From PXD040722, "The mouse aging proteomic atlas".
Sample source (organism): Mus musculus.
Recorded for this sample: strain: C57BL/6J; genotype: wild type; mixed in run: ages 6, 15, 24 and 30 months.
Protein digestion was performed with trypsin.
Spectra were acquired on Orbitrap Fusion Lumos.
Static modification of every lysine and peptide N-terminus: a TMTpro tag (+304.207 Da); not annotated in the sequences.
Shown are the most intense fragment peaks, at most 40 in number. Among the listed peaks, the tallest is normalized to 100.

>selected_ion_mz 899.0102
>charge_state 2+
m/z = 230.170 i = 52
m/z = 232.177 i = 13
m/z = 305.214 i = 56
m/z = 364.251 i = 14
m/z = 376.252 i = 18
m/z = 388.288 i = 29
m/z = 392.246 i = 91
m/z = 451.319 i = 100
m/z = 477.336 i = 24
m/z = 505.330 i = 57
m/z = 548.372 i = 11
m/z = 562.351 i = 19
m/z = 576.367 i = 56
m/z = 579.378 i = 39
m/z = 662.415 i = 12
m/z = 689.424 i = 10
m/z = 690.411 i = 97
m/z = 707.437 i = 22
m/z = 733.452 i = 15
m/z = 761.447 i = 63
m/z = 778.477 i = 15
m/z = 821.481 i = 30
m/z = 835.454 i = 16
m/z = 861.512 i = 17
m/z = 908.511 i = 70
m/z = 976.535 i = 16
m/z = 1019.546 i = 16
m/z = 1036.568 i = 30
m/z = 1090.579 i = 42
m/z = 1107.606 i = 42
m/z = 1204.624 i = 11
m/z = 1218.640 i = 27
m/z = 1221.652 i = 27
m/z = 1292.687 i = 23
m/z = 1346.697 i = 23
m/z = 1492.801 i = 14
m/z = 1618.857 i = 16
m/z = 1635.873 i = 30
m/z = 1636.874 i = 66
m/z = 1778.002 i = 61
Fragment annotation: y1 +K (451.319), y2 +Q (579.378), y3 +Q (707.437), y4 +N (821.481), y5 +S (908.511), y6 +Q (1036.568), y7 +A (1107.606), y8 +N (1221.652), y9 +A (1292.687), b1 +S (392.246), b2 +L (505.330), b3 +A (576.367), b4 +N (690.411), b5 +A (761.447), b7 +QS (976.535), b8 +N (1090.579), b9 +Q (1218.640), b10 +Q (1346.697), y2-NH3 (562.351), y3-H2O (689.424), y6-NH3 (1019.546), y8-NH3 (1204.624), a1 (364.251), a2 (477.336), a3 (548.372), a4 (662.415), a5 (733.452), cleaved tag (305.214)
Rank 1: SLANAQSNQQK
Match probability: 99%
Close rivals: none found
Formula: C63[13C]14H131N19[15N]4O25; Calculated mass: 1796.0038 Da; Explained intensity: 75%; Bond coverage: 10 of 10; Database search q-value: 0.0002; Protein: GPN-loop GTPase 1 (Gpn1, Q8VCE2); Position in protein: 279-289; Protein's organism: Mus musculus; Precursor neutral mass: 1796.006 Da; Stretches of unproven order: none